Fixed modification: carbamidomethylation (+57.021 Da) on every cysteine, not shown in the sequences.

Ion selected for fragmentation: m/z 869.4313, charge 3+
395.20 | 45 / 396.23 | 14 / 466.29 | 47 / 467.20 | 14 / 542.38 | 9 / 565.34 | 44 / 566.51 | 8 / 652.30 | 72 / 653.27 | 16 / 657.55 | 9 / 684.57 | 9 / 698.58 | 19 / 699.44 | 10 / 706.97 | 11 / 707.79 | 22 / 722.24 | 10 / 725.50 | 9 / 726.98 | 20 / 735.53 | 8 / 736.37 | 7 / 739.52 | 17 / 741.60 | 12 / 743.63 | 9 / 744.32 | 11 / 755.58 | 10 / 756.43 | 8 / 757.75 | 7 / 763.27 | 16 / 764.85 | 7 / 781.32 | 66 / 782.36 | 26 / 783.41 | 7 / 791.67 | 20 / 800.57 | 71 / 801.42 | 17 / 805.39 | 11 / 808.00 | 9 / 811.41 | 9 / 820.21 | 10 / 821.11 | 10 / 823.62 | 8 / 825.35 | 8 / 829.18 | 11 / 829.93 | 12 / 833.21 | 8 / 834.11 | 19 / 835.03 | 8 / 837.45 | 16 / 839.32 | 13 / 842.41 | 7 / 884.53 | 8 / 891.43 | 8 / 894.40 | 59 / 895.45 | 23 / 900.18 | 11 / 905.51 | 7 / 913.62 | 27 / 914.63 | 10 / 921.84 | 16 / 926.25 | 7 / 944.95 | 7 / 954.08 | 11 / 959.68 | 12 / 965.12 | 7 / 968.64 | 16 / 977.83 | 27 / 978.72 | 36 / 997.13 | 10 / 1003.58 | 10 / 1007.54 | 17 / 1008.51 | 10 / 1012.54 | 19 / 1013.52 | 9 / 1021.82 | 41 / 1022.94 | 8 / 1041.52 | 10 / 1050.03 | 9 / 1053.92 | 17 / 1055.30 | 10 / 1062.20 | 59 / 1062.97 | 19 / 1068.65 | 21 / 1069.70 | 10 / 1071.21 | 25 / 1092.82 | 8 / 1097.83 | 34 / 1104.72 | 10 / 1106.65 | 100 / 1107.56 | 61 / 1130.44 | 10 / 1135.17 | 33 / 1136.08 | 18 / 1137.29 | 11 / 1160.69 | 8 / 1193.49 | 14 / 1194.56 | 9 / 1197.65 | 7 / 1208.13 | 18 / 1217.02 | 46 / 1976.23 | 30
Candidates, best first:
#1 AIDTVGFHTDEQVGEILESVAGYR (confident)
PTMs: none
Backbone bonds with an ion: 12 of 23
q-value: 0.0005
Observed mass: 2605.272 Da
Stretches of unproven order: A1-V5, G6-T9, D10-V13, G14-E15
Identified fragments:
395.20 y3
396.23 y3 13C
466.29 y4
467.20 y4 13C
565.34 y5
566.51 y5 13C
652.30 y6
653.27 y6 13C
707.79 b13(2+)
726.98 b14-H2O(2+)
781.32 y7
782.36 y7 13C
800.57 b15(2+)
833.21 y15(2+)
894.40 y8
895.45 y8 13C
913.62 b17(2+)
977.83 b18(2+)
1007.54 y9
1008.51 y9 13C
1012.54 b19-H2O(2+)
1021.82 b19(2+)
1053.92 y19(2+)
1062.20 b20-H2O(2+)
1071.21 b20(2+)
1106.65 b21(2+)
1135.17 b22(2+)
1193.49 y11
1194.56 y11 13C
1217.02 b23(2+)

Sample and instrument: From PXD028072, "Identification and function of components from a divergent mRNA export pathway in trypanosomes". Source organism: Trypanosoma cruzi Dm28c. The study looks for protein interactors of the mRNA export factors TcSub2 and TceIF4AIII in Trypanosoma cruzi, to find new parts of the trypanosome mRNA maturation and export machinery. Each bait purification is paired with a wild-type control purification. Experimental condition: strain: Dm28c; genotype: wild type. Peptides were produced with trypsin as the protease. The mass spectrometer used for acquisition was LTQ Orbitrap XL ETD. Fragment masses are of low resolution, good to about 0.5 m/z.